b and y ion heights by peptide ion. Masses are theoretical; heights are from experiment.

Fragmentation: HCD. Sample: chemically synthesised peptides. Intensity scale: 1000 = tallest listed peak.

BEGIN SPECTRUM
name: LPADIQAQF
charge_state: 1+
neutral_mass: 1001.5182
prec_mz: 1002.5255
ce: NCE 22
m/z (Th)	Height	ion
294.145	40	y2
365.182	20	y3
397.208	170	b4
493.241	200	y4
510.292	320	b5
606.325	70	y5
638.351	700	b6
709.388	790	b7
721.352	40	y6
792.389	30	y7
837.446	1000	b8
889.441	140	y8
END SPECTRUM

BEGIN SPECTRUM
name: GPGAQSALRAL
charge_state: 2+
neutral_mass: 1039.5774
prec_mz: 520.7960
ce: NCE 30
m/z (Th)	Height	ion
132.102	1000	y1
155.081	280	b2
203.139	70	y2
212.103	360	b3
283.140	490	b4
359.240	160	y3
411.199	160	b5
415.248	30	y8^2
419.730	140	b9^2
455.249	100	b10^2
472.324	170	y4
492.285	570	y10^2
543.361	240	y5
630.393	930	y6
758.452	830	y7
829.489	240	y8
886.510	570	y9
END SPECTRUM

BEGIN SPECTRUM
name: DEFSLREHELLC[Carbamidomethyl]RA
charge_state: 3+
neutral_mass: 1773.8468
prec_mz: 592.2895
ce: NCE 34
m/z (Th)	Height	ion
245.077	370	b2
246.156	20	y2
392.145	30	b3
406.187	110	y3
449.732	40	y7^2
479.177	10	b4
507.736	80	b8^2
519.271	220	y4
572.257	140	b9^2
628.799	30	b10^2
632.355	300	y5
648.846	170	y10^2
692.362	830	y11^2
748.362	30	b6
761.397	210	y6
765.896	1000	y12^2
830.417	30	y13^2
877.405	70	b7
898.456	30	y7
1014.464	30	b8
1027.499	20	y8
1143.506	10	b9
END SPECTRUM

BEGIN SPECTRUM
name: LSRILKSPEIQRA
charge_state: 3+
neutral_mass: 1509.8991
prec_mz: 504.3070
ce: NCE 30
m/z (Th)	Height	ion
201.123	40	b2
246.156	40	y2
356.247	90	b6^2
357.201	1000	y6^2
374.215	130	y3
399.763	370	b7^2
400.717	180	y7^2
448.290	40	b8^2
464.764	30	y8^2
470.309	30	b4
487.299	310	y4
512.811	40	b9^2
569.353	20	b10^2
583.393	180	b5
616.341	240	y5
699.415	70	y12^2
711.488	450	b6
713.394	480	y6
798.520	170	b7
800.426	140	y7
END SPECTRUM

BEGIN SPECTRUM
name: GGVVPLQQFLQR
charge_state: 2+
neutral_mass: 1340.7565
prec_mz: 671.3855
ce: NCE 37
m/z (Th)	Height	ion
175.119	70	y1
214.119	560	b3
303.178	40	y2
313.187	30	b4
416.262	50	y3
515.296	100	y8^2
563.330	80	y4
691.389	130	y5
819.447	220	y6
932.531	120	y7
1029.584	1000	y8
1128.652	30	y9
END SPECTRUM

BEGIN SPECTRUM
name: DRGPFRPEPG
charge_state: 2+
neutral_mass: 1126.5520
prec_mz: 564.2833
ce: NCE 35
m/z (Th)	Height	ion
173.092	560	y2
272.135	150	b2
287.143	10	b5^2
329.157	30	b3
365.193	150	b6^2
399.187	60	y4
400.208	40	y7^2
413.720	40	b7^2
428.719	20	y8^2
478.241	440	b8^2
506.770	1000	y9^2
526.767	20	b9^2
555.289	150	y5
573.278	50	b5
702.357	50	y6
799.410	80	y7
856.431	200	y8
END SPECTRUM

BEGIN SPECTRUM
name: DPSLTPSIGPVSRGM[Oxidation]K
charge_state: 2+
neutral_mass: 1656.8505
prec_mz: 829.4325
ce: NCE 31
m/z (Th)	Height	ion
147.113	120	y1
213.087	120	b2
300.119	280	b3
413.203	160	b4
480.768	40	y9^2
514.251	420	b5
524.284	30	y10^2
572.811	240	y11^2
594.303	40	y5
623.335	130	y12^2
771.919	230	y15^2
790.424	120	y7
847.445	310	y8
960.530	60	y9
1047.562	90	y10
1144.614	1000	y11
1245.662	350	y12
1358.746	70	y13
1445.778	30	y14
END SPECTRUM

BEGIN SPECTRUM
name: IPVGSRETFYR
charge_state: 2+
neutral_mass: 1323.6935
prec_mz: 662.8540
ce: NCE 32
m/z (Th)	Height	ion
175.119	971	y1
211.144	304	b2
310.213	58	b3
338.182	72	y2
485.251	58	y3
508.251	130	y8^2
557.786	72	y9^2
575.798	43	b10^2
586.298	261	y4
606.312	1000	y10^2
610.367	58	b6
715.341	145	y5
739.410	159	b7
840.457	58	b8
958.474	43	y7
987.526	159	b9
1015.496	58	y8
1114.564	58	y9
1150.589	377	b10
1211.617	29	y10
END SPECTRUM

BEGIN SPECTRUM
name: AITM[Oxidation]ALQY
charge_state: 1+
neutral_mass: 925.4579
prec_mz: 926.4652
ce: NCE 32
m/z (Th)	Height	ion
185.128	120	b2
286.176	200	b3
310.140	110	y2
433.212	580	b4
504.249	1000	b5
617.333	230	b6
END SPECTRUM